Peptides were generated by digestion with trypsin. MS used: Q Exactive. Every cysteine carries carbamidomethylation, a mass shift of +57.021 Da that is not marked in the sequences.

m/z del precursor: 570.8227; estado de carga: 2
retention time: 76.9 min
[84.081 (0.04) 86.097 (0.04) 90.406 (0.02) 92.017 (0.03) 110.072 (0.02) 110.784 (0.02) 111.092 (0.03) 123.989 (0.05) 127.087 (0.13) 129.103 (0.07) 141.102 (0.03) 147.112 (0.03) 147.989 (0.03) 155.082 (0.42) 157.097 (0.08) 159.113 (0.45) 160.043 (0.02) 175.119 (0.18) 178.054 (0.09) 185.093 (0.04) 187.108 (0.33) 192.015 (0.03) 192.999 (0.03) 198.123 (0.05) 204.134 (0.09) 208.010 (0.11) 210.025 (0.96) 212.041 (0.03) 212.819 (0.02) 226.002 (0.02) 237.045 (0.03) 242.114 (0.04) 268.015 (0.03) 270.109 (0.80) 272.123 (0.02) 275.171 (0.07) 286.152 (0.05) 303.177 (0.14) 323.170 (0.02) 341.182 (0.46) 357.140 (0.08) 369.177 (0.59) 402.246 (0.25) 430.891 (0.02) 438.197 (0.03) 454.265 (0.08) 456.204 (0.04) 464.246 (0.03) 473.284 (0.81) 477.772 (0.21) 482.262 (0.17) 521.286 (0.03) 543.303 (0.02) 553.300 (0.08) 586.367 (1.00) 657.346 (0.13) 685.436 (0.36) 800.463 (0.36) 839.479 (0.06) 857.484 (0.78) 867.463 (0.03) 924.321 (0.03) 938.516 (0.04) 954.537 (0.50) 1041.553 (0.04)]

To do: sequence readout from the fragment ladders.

The neutral mass calculated from the precursor m/z 570.8227 and charge 2+ is 1139.631 Da.

Start at 19.018 (water plus a proton) and follow the y series from the C-terminus:
y1 175.119: +156.101 = R
y2 303.177: +128.058 = Q
y3 402.246: +99.069 = V
y4 473.284: +71.038 = A
y5 586.367: +113.083 = L/I
y6 685.436: +99.069 = V
y7 800.463: +115.027 = D
y8 857.484: +57.021 = G
y9 954.537: +97.053 = P
Interval from the last y ion to the full peptide (MH+): 186.10 = a gap that fits S + V (order open)

b series, read from the N-terminus, starting from a proton (1.007):
b2 187.108: +186.101 = a gap that fits S + V (order open)
b4 341.182: +154.074 = a gap that fits G + P (order open)
b5 456.204: +115.022 = D

What the steps support is <186.101>PGDVLAVQR; they leave the rest open. L = Leu or Ile.

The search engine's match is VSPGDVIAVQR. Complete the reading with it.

186.101 = VS (calculated 186.100)
The whole peptide comes to 1139.630 Da, against 1139.631 measured.

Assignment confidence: very strong, 99%
Annotated peaks: 86.097 = imm(L/I); 127.087 = internal PG-CO; 155.082 = internal PG; 157.097 = internal SP-CO; 159.113 = a_2; 175.119 = y_1; 185.093 = internal SP; 187.108 = b_2; 242.114 = internal SPG; 270.109 = internal PGD; 272.123 = internal GDV; 286.152 = y_2-NH3; 303.177 = y_2; 323.170 = b_4-H2O; 341.182 = b_4; 357.140 = internal SPGD; 369.177 = internal PGDV; 402.246 = y_3; 438.197 = b_5-H2O; 456.204 = b_5; 473.284 = y_4; 477.772 = y_9^2+; 482.262 = internal PGDVI; 521.286 = y_10^2+; 553.300 = internal PGDVIA; 586.367 = y_5; 685.436 = y_6; 800.463 = y_7; 839.479 = y_8-H2O; 857.484 = y_8; 954.537 = y_9